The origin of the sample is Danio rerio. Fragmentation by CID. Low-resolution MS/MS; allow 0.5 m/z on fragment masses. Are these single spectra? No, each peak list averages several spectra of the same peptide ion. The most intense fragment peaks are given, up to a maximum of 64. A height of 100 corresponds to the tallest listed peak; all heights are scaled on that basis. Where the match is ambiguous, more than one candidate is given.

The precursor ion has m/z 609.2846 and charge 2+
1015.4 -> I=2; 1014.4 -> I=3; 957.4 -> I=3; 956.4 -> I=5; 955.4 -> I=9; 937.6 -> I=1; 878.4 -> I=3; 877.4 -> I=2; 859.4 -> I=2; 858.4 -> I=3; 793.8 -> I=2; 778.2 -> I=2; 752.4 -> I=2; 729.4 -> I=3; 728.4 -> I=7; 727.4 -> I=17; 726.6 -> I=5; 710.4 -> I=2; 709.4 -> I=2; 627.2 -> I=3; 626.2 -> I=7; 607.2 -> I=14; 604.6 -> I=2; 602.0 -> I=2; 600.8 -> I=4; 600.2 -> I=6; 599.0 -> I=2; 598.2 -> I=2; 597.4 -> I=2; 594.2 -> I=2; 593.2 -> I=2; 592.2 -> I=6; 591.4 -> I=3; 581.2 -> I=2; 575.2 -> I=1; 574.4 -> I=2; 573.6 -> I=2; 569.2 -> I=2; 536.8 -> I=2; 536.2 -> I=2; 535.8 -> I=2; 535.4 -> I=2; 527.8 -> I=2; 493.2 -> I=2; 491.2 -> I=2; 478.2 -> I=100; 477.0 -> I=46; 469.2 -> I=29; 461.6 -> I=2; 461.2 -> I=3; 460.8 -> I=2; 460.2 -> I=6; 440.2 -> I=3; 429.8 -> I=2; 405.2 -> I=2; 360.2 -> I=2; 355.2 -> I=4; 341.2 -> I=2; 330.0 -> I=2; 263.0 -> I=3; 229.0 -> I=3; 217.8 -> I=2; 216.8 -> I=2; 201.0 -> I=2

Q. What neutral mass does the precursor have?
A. The m/z less the proton mass (1.00728), all multiplied by 2, is 1216.555 Da.

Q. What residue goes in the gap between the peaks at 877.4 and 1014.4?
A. They sit 137.0 apart, and that matches histidine (H) (residue mass 137.1).

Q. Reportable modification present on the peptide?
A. None.

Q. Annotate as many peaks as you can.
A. y3 +HGK at 341.2, y4 +V at 440.2, y5 +E at 569.2, y6 +G at 626.2, y7 +T at 727.4, y8 +M at 858.4, y9 +P at 955.4, y9^2 at 478.2, b2 +FD at 263.0, b4 +PM at 491.2, b5 +T at 592.2, b8 +GEV at 877.4, b9 +H at 1014.4, y9-H2O^2 at 469.2, precursor-H2O^2 at 600.2, b5 13C at 593.2, y6 13C at 627.2, y7 13C at 728.4, y9 13C at 956.4, b9 13C at 1015.4

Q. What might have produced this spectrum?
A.
- FDPMTGEVHGK 0.99

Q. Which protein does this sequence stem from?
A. Hemopexin (hpx, Q6PHG2), residues 221 to 231.

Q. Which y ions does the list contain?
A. y3, y4, y5, y6, y7, y8 and y9.

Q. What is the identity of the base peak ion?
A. m/z 478.2 corresponds to y9^2, i.e. the last 9 residues (PMTGEVHGK), charge 2+.